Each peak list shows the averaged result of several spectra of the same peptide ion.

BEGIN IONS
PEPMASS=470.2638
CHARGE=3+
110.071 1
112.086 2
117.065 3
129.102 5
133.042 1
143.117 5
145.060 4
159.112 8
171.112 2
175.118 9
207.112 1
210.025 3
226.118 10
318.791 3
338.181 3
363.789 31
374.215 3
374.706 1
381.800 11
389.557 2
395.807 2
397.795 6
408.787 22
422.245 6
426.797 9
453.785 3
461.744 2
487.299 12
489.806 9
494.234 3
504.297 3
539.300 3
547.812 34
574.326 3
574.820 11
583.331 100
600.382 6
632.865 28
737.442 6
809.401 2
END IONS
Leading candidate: GSVASNRHLLQAR - near certain
PTMs: none | Calculated monoisotopic mass: 1407.7695 Da | Protein: Dual specificity protein phosphatase 14 (DUSP14, O95147) | Residues: 39-51 | Taxon: Homo sapiens | Stretches of unproven order: G1-S2, N6-R7, Q11-A12
Assigned peaks: y1 at 175.118; y3 at 374.215; y4 at 487.299; y5 at 600.382; y6 at 737.442; y8²⁺ at 504.297; y9²⁺ at 547.812; y10²⁺ at 583.331; y11²⁺ at 632.865; y11³⁺ at 422.245; b2 at 145.060; b8 at 809.401; b9²⁺ at 461.744; y9-NH3²⁺ at 539.300; y10-H2O²⁺ at 574.326; y10-NH3²⁺ at 574.820; b3-H2O at 226.118; a2 at 117.065; internal VA-CO at 143.117; internal VA at 171.112; immonium H at 110.071; immonium R-NH3 at 112.086

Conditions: The specimen is from Homo sapiens. Fragmentation | HCD.